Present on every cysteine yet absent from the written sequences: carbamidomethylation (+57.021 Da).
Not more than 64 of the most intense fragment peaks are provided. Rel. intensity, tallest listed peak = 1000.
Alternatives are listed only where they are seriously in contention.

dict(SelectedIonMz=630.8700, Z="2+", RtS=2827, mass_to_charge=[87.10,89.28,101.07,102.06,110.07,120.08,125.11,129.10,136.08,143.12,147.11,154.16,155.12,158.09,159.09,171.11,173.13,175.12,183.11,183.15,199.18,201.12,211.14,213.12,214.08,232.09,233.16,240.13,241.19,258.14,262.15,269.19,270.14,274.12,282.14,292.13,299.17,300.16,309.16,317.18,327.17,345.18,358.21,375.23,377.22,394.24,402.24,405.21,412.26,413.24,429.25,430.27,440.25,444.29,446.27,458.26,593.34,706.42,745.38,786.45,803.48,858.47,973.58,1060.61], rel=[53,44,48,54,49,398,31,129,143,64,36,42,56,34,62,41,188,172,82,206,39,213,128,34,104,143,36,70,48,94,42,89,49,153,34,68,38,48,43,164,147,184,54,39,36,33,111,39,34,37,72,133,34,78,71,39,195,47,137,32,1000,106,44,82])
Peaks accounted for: 175.12 (y1), 262.15 (y2), 375.23 (y3), 446.27 (y4), 593.34 (y5), 706.42 (y6), 803.48 (y7), 402.24 (y7²⁺), 973.58 (y9), 1060.61 (y10), 201.12 (b2), 345.18 (b4), 458.26 (b5), 158.09 (y1-NH3), 358.21 (y3-NH3), 429.25 (y4-NH3), 786.45 (y7-NH3), 183.11 (b2-H2O), 270.14 (b3-H2O), 327.17 (b4-H2O), 440.25 (b5-H2O), 173.13 (a2), 317.18 (a4), 430.27 (a5), 143.12 (internal GL-CO), 171.11 (internal GL), 183.15 (internal LP-CO), 211.14 (internal LP), 214.08 (internal SSG-H2O), 232.09 (internal SSG), 240.13 (internal SGL-H2O), 258.14 (internal SGL), 120.08 (imm. F)
Peptide: LSSGLPIFALSR
Chance of being right: 99%
PTMs: none | Molecular formula: C58H97N15O16 | Precursor mass error: +1.3 ppm | Backbone bonds with an ion: 10 of 11 | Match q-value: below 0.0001 | Protein: Pyruvate kinase (pykA, B6ERK0) | Protein positions: 398-409

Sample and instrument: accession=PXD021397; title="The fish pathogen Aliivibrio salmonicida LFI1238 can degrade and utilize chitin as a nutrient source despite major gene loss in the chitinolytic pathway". Sampled organism(s): Aliivibrio salmonicida LFI1238. Sample conditions: strain: LFI1238; medium: minimal medium with 1% beta-chitin as sole carbon source; time: mid-exponential phase. Digestion: trypsin. Fragment spectra were generated by HCD and measured on Q Exactive.